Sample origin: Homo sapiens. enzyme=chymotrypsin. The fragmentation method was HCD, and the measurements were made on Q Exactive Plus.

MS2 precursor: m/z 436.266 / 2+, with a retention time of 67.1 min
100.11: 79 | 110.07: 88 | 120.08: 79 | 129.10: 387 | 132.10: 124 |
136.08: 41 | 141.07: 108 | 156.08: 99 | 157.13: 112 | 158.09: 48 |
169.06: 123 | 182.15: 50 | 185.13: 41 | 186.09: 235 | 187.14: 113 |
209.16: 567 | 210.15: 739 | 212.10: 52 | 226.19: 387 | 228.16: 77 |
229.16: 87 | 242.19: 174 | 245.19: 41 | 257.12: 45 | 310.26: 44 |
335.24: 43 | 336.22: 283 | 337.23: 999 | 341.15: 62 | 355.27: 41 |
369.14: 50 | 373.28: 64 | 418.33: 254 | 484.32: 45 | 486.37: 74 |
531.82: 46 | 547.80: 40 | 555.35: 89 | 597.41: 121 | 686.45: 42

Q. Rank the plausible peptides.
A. ANAELKIL
Est. probability: 0.99
Close rivals: n/a

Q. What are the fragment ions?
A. 132.10 [y(1) +L], 245.19 [y(2) +I], 373.28 [y(3) +K], 486.37 [y(4) +L], 686.45 [y(6) +AE], 186.09 [b(2) +AN], 257.12 [b(3) +A], 355.27 [y(3)-H2O], 169.06 [b(2)-NH3], 369.14 [b(4)-NH3], 158.09 [a(2)]

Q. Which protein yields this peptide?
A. Contactin-1 (CNTN1, Q12860), residues 402 to 409.